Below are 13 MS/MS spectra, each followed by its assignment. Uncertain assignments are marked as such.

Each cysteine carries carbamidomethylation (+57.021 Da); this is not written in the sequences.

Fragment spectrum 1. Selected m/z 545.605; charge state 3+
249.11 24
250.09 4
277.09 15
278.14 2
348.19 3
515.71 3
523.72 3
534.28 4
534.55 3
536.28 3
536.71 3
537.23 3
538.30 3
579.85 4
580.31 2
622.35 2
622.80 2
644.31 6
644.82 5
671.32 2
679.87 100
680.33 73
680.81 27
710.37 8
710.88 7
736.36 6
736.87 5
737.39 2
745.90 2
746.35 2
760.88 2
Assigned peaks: y9^2 (515.71), y10^2 +Q (579.85), y11^2 +E (644.31), y12^2 +A (679.87), y13^2 +L (736.36), b2 +YL (277.09), b3 +A (348.19), a2 (249.11)
Best match: YLAEQN[Deamidated]QQTEGKKP
ID confidence: doubtful
Other possibilities: YLAEQNQ[Deamidated]QTEGKKP, doubtful; YLAEQNQQ[Deamidated]TEGKKP, doubtful; YLAEQ[Deamidated]NQQTEGKKP, doubtful

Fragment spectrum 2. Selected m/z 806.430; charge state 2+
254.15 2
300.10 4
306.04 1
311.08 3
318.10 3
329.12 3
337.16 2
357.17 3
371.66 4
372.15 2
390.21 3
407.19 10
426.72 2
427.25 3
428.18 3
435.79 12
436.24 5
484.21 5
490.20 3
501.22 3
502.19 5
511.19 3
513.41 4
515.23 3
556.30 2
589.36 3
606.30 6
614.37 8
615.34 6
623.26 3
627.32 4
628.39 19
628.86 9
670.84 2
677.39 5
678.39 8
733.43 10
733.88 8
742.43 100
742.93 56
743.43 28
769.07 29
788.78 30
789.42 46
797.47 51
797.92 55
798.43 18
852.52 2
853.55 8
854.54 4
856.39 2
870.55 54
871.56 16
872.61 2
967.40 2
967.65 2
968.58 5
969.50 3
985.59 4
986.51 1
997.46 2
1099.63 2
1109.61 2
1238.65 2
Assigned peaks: y4 (513.41), y7 +NSR (870.55), y7^2 (435.79), y8 +N[Deamidated] (985.59), b4 (428.18), b5 +Q (556.30), b6 +A (627.32), b7 +N[Deamidated] (742.43), b8 +N (856.39), b10 +SR (1099.63), b13^2 +RPI (733.43), y7-H2O (852.52), y7-NH3 (853.55), y8-H2O (967.65), y8-NH3 (968.58), a3 (329.12), y11^2 or b11^2 (628.39), prec-H2O^2 (797.47), y7-NH3 iso1 (854.54), y7 iso1 (871.56), y8-NH3 iso1 (969.50), y8 iso1 (986.51)
Best match: VQEAQAN[Deamidated]NSRRPIK
ID confidence: confident

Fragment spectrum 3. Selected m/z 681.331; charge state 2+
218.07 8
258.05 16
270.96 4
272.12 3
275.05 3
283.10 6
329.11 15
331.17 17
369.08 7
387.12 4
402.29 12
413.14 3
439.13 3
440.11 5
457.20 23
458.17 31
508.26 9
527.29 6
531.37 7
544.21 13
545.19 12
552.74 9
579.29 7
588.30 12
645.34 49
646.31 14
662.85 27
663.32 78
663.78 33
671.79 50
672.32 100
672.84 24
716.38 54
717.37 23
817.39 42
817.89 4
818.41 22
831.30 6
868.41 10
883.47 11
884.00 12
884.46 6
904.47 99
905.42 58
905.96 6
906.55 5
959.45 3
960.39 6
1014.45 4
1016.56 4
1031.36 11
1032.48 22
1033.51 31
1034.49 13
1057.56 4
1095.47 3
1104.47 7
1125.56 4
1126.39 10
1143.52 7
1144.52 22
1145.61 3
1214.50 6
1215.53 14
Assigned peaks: y2 +AK (218.07), y3 +L (331.17), y4 +A (402.29), y5 +E (531.37), y6 +N (645.34), y7 +A (716.38), y8 +T (817.39), y9 +S (904.47), y10 +Q[Deamidated] (1033.51), y11 +A (1104.47), y11^2 (552.74), y12^2 +A (588.30), b3 +ADA (258.05), b4 +A (329.11), b5 +Q[Deamidated] (458.17), b6 +S (545.19), b9 +TAN (831.30), b10 +E (960.39), b11 +A (1031.36), b12 +L (1144.52), b13 +A (1215.53), y10-NH3 (1016.56), y10-H2O^2 (508.26), y12-H2O^2 (579.29), b5-H2O (440.11), b6-H2O (527.29), b11-NH3 (1014.45), b12-H2O (1126.39), prec-H2O^2 (672.32), y9 iso1 (905.42), y10 iso1 (1034.49), b12 iso1 (1145.61)
Best match: ADAAQ[Deamidated]STANEALAK
ID confidence: leaning
Other possibilities: ADAAQSTAN[Deamidated]EALAK, doubtful

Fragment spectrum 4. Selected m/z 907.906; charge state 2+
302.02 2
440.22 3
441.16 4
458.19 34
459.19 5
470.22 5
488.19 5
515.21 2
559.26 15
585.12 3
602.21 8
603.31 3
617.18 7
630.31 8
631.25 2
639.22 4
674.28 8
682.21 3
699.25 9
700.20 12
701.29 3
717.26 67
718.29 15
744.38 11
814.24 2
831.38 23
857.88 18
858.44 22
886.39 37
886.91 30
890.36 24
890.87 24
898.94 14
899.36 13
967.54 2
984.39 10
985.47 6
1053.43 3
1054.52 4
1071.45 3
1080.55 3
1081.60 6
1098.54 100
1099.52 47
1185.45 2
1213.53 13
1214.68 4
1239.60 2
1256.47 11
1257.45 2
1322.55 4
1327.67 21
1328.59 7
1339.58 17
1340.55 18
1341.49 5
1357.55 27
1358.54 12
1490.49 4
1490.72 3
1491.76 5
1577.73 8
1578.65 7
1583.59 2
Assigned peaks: y4 (458.19), y5 +T (559.26), y6 +A (630.31), y7 +N (744.38), y8 +S (831.38), y11 +PVA (1098.54), y12 +D (1213.53), y13 +N (1327.67), y14 +Y (1490.72), y15 +S (1577.73), y16^2 +H (857.88), b4 (488.19), b5 +N (602.21), b6 +D (717.26), b7 +P (814.24), b9 +VA (984.39), b10 +S (1071.45), b11 +N (1185.45), b12 +A (1256.47), b13 +T (1357.55), b15 +PE (1583.59), y4-H2O (440.22), y4-NH3 (441.16), y11-H2O (1080.55), y11-NH3 (1081.60), b4-H2O (470.22), b5-NH3 (585.12), b6-H2O (699.25), b6-NH3 (700.20), b10-H2O (1053.43), b10-NH3 (1054.52), b12-NH3 (1239.60), b13-H2O (1339.58), b13-NH3 (1340.55), prec-H2O^2 (898.94), y4 iso1 (459.19), b5 iso1 (603.31), y6 iso1 (631.25), b6-NH3 iso1 (701.29), b6 iso1 (718.29), b9 iso1 (985.47), y11 iso1 (1099.52), y12 iso1 (1214.68), b12 iso1 (1257.45), y13 iso1 (1328.59), b13-NH3 iso1 (1341.49), b13 iso1 (1358.54), y15 iso1 (1578.65)
Best match: [Carbamyl]-GHSYNDPVASNATPEGR
ID confidence: fairly confident

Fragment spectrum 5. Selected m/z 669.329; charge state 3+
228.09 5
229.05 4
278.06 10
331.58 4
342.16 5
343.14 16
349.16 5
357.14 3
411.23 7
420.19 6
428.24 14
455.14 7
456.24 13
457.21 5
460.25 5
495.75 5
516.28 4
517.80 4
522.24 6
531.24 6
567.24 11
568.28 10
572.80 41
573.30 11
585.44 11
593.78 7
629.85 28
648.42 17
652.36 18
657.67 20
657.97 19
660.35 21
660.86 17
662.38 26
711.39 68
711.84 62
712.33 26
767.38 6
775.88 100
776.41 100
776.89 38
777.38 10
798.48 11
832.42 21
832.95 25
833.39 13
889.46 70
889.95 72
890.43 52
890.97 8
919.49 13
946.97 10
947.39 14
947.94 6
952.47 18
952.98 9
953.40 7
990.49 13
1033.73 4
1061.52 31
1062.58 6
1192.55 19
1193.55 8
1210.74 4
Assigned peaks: y5 (662.38), y5^2 (331.58), y9^2 (572.80), y10^2 +N (629.85), y11^2 +Y (711.39), y12^2 +E (775.88), y12^3 (517.80), y13^2 +L (832.42), y14^2 +N[Deamidated] (889.95), y14^3 (593.78), y15^2 +N (947.39), b2 +LN (228.09), b3 +N[Deamidated] (343.14), b4 +L (456.24), b5 +E (585.44), b5-H2O (567.24), a4 (428.24), b4 iso1 (457.21)
Best match: LNN[Deamidated]LEYNPNRDPQVYR
ID confidence: leaning
Other possibilities: LN[Deamidated]NLEYNPNRDPQVYR, doubtful

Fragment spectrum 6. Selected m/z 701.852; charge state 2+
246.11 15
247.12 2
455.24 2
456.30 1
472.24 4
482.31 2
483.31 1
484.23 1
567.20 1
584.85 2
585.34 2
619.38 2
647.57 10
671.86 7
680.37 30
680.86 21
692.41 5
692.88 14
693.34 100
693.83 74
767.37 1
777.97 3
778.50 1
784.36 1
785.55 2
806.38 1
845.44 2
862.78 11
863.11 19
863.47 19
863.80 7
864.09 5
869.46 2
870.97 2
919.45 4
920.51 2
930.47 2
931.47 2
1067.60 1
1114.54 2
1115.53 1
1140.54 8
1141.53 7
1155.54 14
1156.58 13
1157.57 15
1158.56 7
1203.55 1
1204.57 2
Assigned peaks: y2 +AR (246.11), y4 +PE (472.24), y5 +F (619.38), y7 +WN (919.45), b6 (784.36), b7 +F (931.47), b9 +PE (1157.57), y4-NH3 (455.24), b9-NH3 (1140.54), prec-H2O^2 (693.34), prec-NH3^2 (693.83), y7 iso1 (920.51), b9-NH3 iso1 (1141.53), b9 iso1 (1158.56)
Best match: [Carbamyl]-RGVQWNFPEAR
ID confidence: leaning

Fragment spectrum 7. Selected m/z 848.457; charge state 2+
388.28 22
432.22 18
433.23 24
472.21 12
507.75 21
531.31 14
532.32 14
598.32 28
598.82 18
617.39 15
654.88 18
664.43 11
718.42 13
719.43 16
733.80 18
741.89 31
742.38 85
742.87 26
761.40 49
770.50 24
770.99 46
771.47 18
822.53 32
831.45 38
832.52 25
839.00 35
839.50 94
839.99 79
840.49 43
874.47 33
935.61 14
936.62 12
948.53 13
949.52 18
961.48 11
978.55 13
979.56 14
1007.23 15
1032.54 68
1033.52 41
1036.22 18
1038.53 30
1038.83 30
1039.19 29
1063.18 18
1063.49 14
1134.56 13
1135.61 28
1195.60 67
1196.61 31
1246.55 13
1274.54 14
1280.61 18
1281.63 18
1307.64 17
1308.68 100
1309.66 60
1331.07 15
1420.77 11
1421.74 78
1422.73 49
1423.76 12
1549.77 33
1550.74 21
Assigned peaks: y3 +LQK (388.28), y5 +YI (664.43), y7 +SA (822.53), y8 +I (935.61), y9 +Q (1063.49), y13^2 (770.50), b6 (761.40), b7 +I (874.47), b8 +S (961.48), b9 +A (1032.54), b10 +Y (1195.60), b10^2 (598.32), b11 +I (1308.68), b11^2 (654.88), b12 +L (1421.74), b13 +Q (1549.77), y6-NH3 (718.42), prec-H2O^2 (839.50), b9 iso1 (1033.52), b10 iso1 (1196.61), b11 iso1 (1309.66), b12 iso1 (1422.73), b13 iso1 (1550.74)
Best match: RYSPQ[Deamidated]QISAYILQK
ID confidence: leaning
Other possibilities: RYSPQQ[Deamidated]ISAYILQK, doubtful

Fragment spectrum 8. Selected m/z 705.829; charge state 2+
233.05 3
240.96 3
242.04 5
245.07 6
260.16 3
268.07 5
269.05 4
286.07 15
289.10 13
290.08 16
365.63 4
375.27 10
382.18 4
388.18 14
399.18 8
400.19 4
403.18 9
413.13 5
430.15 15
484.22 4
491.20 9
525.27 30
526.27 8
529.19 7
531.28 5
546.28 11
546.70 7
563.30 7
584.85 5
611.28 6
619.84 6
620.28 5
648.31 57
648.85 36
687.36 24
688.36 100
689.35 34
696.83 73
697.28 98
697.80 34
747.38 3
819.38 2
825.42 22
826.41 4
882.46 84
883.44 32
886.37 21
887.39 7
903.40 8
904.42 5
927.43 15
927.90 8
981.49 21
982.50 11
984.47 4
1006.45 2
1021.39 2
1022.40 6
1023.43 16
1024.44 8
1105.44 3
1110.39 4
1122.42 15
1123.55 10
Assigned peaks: y3 +GGR (289.10), y4 +V (388.18), y5 +H (525.27), y6 +Y (688.36), y7 +H (825.42), y8 +G (882.46), y9 +V (981.49), y9^2 (491.20), y11^2 +QE (619.84), y12^2 +G (648.31), b4 (430.15), b5 +V (529.19), b8 +GHY (886.37), b9 +H (1023.43), b10 +V (1122.42), b4-NH3 (413.13), b9-NH3 (1006.45), b10-NH3 (1105.44), prec-H2O^2 (697.28), y5 iso1 (526.27), y6 iso1 (689.35), y7 iso1 (826.41), y8 iso1 (883.44), b8 iso1 (887.39), y9 iso1 (982.50), b9 iso1 (1024.44), b10 iso1 (1123.55)
Best match: N[Deamidated]GQEVGHYHVGGR
ID confidence: fairly confident
Other possibilities: NGQ[Deamidated]EVGHYHVGGR, doubtful

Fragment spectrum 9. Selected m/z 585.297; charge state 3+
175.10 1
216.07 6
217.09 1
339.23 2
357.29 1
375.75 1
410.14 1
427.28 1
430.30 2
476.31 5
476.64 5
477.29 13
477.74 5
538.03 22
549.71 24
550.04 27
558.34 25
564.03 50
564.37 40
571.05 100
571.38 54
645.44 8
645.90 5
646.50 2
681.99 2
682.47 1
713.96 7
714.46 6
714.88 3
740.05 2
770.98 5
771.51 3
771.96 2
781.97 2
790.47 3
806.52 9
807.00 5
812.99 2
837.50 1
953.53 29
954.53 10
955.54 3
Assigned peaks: y3 +VRR (430.30), y11^2 (645.44), y12^2 +H (713.96), y12^3 (476.31), y13^2 +N (770.98), y14^2 +A (806.52), y14^3 (538.03), b10^2 (571.05), b14^2 (790.47)
Best match: [Carbamyl]-VANHDQEM[Oxidation]GVAIVRR
ID confidence: fairly confident

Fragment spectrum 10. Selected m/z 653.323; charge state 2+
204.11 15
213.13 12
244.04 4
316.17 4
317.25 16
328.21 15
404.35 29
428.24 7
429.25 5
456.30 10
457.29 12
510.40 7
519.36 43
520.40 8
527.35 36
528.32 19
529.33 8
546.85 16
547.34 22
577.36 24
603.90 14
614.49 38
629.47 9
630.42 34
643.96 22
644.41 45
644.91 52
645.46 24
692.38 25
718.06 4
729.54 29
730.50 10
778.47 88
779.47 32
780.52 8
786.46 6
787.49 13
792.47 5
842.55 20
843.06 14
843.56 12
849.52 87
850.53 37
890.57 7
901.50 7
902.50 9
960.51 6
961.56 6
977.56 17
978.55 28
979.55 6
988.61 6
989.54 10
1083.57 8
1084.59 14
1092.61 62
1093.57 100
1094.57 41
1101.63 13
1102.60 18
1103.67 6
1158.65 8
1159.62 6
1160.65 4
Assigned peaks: y2 +GK (204.11), y3 +I (317.25), y4 +S (404.35), y5 +D (519.36), y7 +MQ (778.47), y8 +A (849.52), y9 +Q[Deamidated] (978.55), y10 +D (1093.57), y10^2 (547.34), y11^2 +L (603.90), b2 +VL (213.13), b3 +D (328.21), b4 +Q[Deamidated] (457.29), b5 +A (528.32), b7 +MQ (787.49), b8 +D (902.50), b9 +S (989.54), b10 +I (1102.60), b11 +G (1159.62), y6-H2O (629.47), y6-NH3 (630.42), y9-H2O (960.51), b5-H2O (510.40), b10-H2O (1084.59), prec-H2O^2 (644.41), y5 iso1 (520.40), b5 iso1 (529.33), y7 iso1 (779.47), y8 iso1 (850.53), y9 iso1 (979.55), y10 iso1 (1094.57), b10 iso1 (1103.67), b11 iso1 (1160.65)
Best match: VLDQ[Deamidated]AMQDSIGK
ID confidence: leaning
Other possibilities: VLDQAMQ[Deamidated]DSIGK, doubtful

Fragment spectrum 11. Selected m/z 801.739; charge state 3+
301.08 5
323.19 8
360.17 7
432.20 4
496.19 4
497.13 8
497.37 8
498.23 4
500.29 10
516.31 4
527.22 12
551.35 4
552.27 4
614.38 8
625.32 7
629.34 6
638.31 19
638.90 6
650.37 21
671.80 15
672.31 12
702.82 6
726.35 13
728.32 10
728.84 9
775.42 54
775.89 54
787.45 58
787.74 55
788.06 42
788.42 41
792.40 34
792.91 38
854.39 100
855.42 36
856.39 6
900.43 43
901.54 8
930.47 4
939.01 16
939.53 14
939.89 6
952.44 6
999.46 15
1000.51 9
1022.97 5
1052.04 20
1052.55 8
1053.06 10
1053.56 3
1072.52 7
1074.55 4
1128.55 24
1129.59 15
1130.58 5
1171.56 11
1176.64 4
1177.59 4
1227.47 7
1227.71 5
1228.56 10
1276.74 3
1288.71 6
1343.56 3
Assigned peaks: y3 +GQR (360.17), y4 +H (497.37), y5 +Q (625.32), y6 +T (726.35), y8 +SS (900.43), y9 +V (999.46), y9^2 (500.29), y10 +E (1128.55), y11 +V (1227.47), y11^2 (614.38), y14^2 +PPK (775.42), y17^2 +PTE (939.01), y19^2 +PE (1052.04), b2 +[Carbamyl]-TR (301.08), b4 +PE (527.22), b7 +PTE (854.39), b10 +PPK (1176.64), b11^2 +V (638.31), b12^2 +E (702.82), b11-H2O^2 (629.34), b7 iso1 (855.42), y8 iso1 (901.54), y9 iso1 (1000.51), y10 iso1 (1129.59), b10 iso1 (1177.59)
Best match: [Carbamyl]-TRPEPTEPPKVEVSSTQHGQR
ID confidence: leaning

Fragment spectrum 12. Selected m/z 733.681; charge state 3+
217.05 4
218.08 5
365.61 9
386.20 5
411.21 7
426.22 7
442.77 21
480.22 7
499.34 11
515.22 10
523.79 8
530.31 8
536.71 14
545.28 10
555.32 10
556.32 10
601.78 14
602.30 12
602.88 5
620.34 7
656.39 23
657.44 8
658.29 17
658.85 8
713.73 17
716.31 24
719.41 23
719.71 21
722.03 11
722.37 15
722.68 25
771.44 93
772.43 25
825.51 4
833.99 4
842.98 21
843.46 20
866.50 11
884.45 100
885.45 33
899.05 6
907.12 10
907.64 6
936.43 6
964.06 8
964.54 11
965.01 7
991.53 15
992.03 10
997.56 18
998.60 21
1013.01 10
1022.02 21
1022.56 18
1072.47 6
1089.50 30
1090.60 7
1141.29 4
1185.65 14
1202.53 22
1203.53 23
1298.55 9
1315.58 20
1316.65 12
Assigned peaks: y2 +AK (218.08), y4 +AH (426.22), y5 +E (555.32), y6 +T (656.39), y7 +D (771.44), y7^2 (386.20), y8 +L (884.45), y8^2 (442.77), y9 +L (997.56), y9^2 (499.34), y15^2 (842.98), y16^2 +Q (907.12), y17^2 +N (964.06), b4 (515.22), b9 (1089.50), b9^2 (545.28), b10 +L (1202.53), b10^2 (601.78), b11 +L (1315.58), b11^2 (658.29), b17^2 (991.53), y8-H2O (866.50), y15-H2O^2 (833.99), b9-NH3 (1072.47), b11-NH3 (1298.55), y6 iso1 (657.44), y8 iso1 (885.45), b9 iso1 (1090.60), b11 iso1 (1316.65)
Best match: [Carbamyl]-NDNQSESRDLLLDTEAHAK
ID confidence: fairly confident

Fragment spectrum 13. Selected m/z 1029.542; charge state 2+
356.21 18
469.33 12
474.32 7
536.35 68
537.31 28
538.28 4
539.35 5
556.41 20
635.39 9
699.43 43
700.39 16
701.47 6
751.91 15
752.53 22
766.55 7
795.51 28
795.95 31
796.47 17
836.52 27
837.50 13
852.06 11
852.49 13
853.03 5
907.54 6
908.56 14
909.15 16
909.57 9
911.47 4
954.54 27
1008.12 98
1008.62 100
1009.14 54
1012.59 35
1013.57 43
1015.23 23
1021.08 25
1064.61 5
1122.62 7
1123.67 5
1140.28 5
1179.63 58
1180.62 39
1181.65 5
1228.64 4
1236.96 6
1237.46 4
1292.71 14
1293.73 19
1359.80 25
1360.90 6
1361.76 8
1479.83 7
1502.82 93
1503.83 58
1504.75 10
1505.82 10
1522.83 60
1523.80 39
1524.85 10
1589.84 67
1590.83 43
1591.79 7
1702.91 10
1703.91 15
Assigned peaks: y4 (536.35), y5 +Y (699.43), y6 +H (836.52), y7 +A (907.54), y9 +QS (1122.62), y10 +G (1179.63), y11 +L (1292.71), y13 +PL (1502.82), y13^2 (751.91), y14 +S (1589.84), y14^2 (795.51), y15 +I (1702.91), y16^2 +I (908.56), b3 +[Carbamyl]-AQI (356.21), b4 +I (469.33), b5 +S (556.41), b7 +PL (766.55), b10 +LGQ (1064.61), b13 +SAH (1359.80), b14 +Y (1522.83), b5-NH3 (539.35), b6-H2O (635.39), b16-NH3 (1703.91), y15^2 or b16-H2O^2 (852.06), y4 iso1 (537.31), y5 iso1 (700.39), y6 iso1 (837.50), y10 iso1 (1180.62), b13 iso1 (1360.90), y13 iso1 (1503.83), b14 iso1 (1523.80), y14 iso1 (1590.83)
Best match: [Carbamyl]-AQIISPLLGQSAHYPTYR
ID confidence: fairly confident

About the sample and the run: Derived from Acidithiobacillus caldus. Protease used: trypsin. The experiment used LTQ Orbitrap Elite as its mass spectrometer. The fragment scans are low resolution (about ±0.5 m/z).